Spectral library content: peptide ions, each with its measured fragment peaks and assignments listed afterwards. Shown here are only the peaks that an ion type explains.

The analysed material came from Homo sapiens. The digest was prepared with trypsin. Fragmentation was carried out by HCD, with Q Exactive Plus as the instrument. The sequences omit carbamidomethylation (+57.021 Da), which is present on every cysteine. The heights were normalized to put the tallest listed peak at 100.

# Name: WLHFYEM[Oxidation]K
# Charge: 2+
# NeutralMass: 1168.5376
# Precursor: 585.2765
        MZ      Abund annotation
   102.055         10      Imm-E
   110.072        100      Imm-H
   120.081         42      Imm-F
   129.102         76     y1-H2O
   130.086         25     y1-NH3
   136.076         28      Imm-Y
   147.113         33         y1
   159.092         41      Imm-W
   230.150         29   y2-CH4SO
   272.175         45         a2
   276.136          6     y2-H2O
   294.148         24         y2
   359.192          6   y3-CH4SO
   398.217          6 LHF internal
   403.695         30 y6-CH4SO++
   405.182          7     y3-H2O
   419.218          9     b3-H2O
   423.189          4         y3
   435.694         26       y6++
   437.229         27         b3
   440.182          6 FYE internal
   448.199          9 HFY internal
   522.255         18   y4-CH4SO
   577.240         26 HFYE internal
   669.324         34   y5-CH4SO
   733.321         17         y5
   747.356          4         b5
   806.382         38   y6-CH4SO
   870.378         12         y6
   876.399          4         b6
   919.469          5   y7-CH4SO
   983.456          6         y7
P(correct): 99%

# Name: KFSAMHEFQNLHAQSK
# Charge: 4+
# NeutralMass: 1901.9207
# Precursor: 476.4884
        MZ      Abund annotation
   101.071         10      Imm-Q
   101.107          4         a1
   102.055          8      Imm-E
   104.053         11      Imm-M
   110.071        100      Imm-H
   120.081         73      Imm-F
   129.102         80     y1-H2O
   130.086         21     y1-NH3
   147.112         24         y1
   216.134          5     y2-H2O
   234.145         17         y2
   285.653          8       y5++
   288.133          7 FSA-H2O internal
   306.144          4 FSA internal
   337.160          5 HAQ internal
   344.192          6     y3-H2O
   345.177          8     y3-NH3
   362.203          5         y3
   407.681          6   b7-NH3++
   417.210          4     b4-NH3
   433.241         24         y4
   446.891          6     y11+++
   454.731          4   y8-NH3++
   536.781          6       y9++
   545.242          5   b9-NH3++
   552.284          5     y5-H2O
   565.277          7         b5
   570.298         21         y5
   592.284          6     y15+++
   601.299          4      y10++
   602.270          4  b10-NH3++
   610.780          4      b10++
   669.829          8      y11++
   670.334          9 y11++ iso1
   797.426          7         y7
  1072.543          4         y9
P(correct): 99%

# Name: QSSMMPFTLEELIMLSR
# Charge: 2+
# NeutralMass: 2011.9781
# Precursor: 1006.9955
        MZ      Abund annotation
   101.071         10         a1
   104.053          6      Imm-M
   120.081         12      Imm-F
   175.119          7         y1
   188.102          4         a2
   198.087          7     b2-H2O
   199.072          3     b2-NH3
   201.122          4 LS internal
   216.097         20         b2
   219.079          3 SM internal
   245.128          5     y2-NH3
   262.151          7         y2
   285.119         12     b3-H2O
   288.101          5 SSM-H2O internal
   303.129         10         b3
   306.112          5 SSM internal
   328.166          3 PFT-H2O internal
   346.176          7 PFT internal
   375.234          3         y3
   416.160         14     b4-H2O
   417.144         15     b4-NH3
   434.167          9         b4
   506.275         10         y4
   547.196          8     b5-H2O
   548.187          4     b5-NH3
   619.358          6         y5
   717.344          4 PFTLEE internal
   724.891          3      y12++
   732.440          7         y6
   861.484          9         y7
   990.530         11         y8
   997.983          7 prec-H2O++
  1103.616          9         y9
  1204.657         14        y10
  1351.711          6        y11
  1430.751          5    y12-H2O
  1448.782        100        y12
  1579.826         10        y13
  1710.859          3        y14
P(correct): 99%

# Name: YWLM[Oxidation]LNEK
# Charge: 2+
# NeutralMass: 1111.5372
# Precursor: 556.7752
        MZ      Abund annotation
   102.055          3      Imm-E
   104.053          3      Imm-M
   129.102         24     y1-H2O
   130.086          9     y1-NH3
   136.076        100      Imm-Y
   147.113         14         y1
   159.092         25      Imm-W
   258.145          9     y2-H2O
   276.152          5         y2
   322.155         44         a2
   350.150         20         b2
   357.175          4 LNE internal
   373.172          7     y3-NH3
   374.211          3 LM[Oxidation]L internal
   375.169          3 M[Oxidation]LN internal
   390.198         15         y3
   447.206          3 WLM[Oxidation] internal
   466.729          4   y7-NH3++
   486.256          3     y4-NH3
   488.251          2 LM[Oxidation]LN internal
   503.283         20         y4
   586.321         16   y5-CH4SO
   650.316         18         y5
   699.403         44   y6-CH4SO
   763.401         34         y6
   885.477          8   y7-CH4SO
   949.483          6         y7
P(correct): 99%

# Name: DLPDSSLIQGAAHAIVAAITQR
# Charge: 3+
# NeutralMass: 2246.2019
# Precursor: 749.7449
        MZ      Abund annotation
   101.071          6      Imm-Q
   110.071         21      Imm-H
   175.119         17         y1
   185.092         17 PD-CO internal
   201.123        100         a2
   209.103          6 AH internal
   213.087         42 PD internal
   229.118         14         b2
   242.151          6 IQ internal
   282.107          6 PDS-H2O internal
   300.119         30 PDS internal
   303.176          5         y2
   387.149          5 PDSS internal
   404.224         13         y3
   500.234         15 PDSSL internal
   517.307         11         y4
   540.323          7      y10++
   588.349         18         y5
   613.319         14 PDSSLI internal
   639.865         17      y13++
   659.384         44         y6
   673.703         16     y20+++
   694.892          7  y14-H2O++
   695.386         29  y14-NH3++
   703.894         13      y14++
   758.451         50         y7
   760.440         35      y15++
   816.975         12      y16++
   860.492         12      y17++
   871.536         37         y8
   895.005         11  y18-H2O++
   904.014         37      y18++
   942.572         37         y9
   961.527         24      y19++
  1001.538          5  y20-NH3++
  1010.056         22      y20++
  1079.630         21        y10
  1150.665         14        y11
  1278.728         19        y13
  1406.774         10        y14
P(correct): 99%